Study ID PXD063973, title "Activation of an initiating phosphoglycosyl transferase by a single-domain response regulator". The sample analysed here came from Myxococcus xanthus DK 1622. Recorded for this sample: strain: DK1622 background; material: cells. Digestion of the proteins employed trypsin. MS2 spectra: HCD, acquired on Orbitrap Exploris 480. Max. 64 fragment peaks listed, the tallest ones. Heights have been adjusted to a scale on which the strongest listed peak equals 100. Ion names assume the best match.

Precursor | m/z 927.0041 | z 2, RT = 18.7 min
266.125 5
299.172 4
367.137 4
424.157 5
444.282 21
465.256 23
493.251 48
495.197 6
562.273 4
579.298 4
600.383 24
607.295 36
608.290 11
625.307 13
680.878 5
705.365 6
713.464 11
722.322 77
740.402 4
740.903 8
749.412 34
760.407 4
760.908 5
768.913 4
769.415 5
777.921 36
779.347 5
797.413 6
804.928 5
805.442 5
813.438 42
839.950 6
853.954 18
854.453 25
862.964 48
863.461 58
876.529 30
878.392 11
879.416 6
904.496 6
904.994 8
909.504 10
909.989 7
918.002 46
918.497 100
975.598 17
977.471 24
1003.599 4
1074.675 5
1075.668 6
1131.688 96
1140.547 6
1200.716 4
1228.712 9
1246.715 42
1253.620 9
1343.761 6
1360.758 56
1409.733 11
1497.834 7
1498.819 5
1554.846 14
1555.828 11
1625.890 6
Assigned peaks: 444.282 = y4, 600.383 = y5, 713.464 = y6, 876.529 = y7, 975.598 = y8, 1074.675 = y9, 1131.688 = y10, 1246.715 = y11, 1360.758 = y12, 680.878 = y12++, 1497.834 = y13, 749.412 = y13++, 1554.846 = y14, 777.921 = y14++, 1625.890 = y15, 813.438 = y15++, 862.964 = y16++, 299.172 = b4, 493.251 = b6, 607.295 = b7, 722.322 = b8, 779.347 = b9, 977.471 = b11, 1140.547 = b12, 1253.620 = b13, 1409.733 = b14, 705.365 = b14++, 797.413 = b16++, 853.954 = b17++, 1228.712 = y11-H2O, 740.402 = y13-H2O++, 740.903 = y13-NH3++, 768.913 = y14-H2O++, 769.415 = y14-NH3++, 804.928 = y15-NH3++, 854.453 = y16-NH3++, 562.273 = b12-NH3++, 465.256 = a6, 579.298 = a7, 918.002 = precursor-H2O++, 918.497 = precursor-NH3++, 266.125 = internal-AGH, 367.137 = internal-HND, 424.157 = internal-GHND, 863.461 = y16++ iso1
Top candidate: GAVAGHNDGVVYIRPSIK - 0.99
Precursor error: -1.0 ppm; Bond coverage: 15 of 17; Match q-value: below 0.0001; Protein match: Large ribosomal subunit protein uL3 (rplC, A0AAE6KSM6); Protein's organism: Myxococcus xanthus; Measured neutral mass: 1851.994 Da; Order not fixed by the main ion series: G1-A2, P15-S16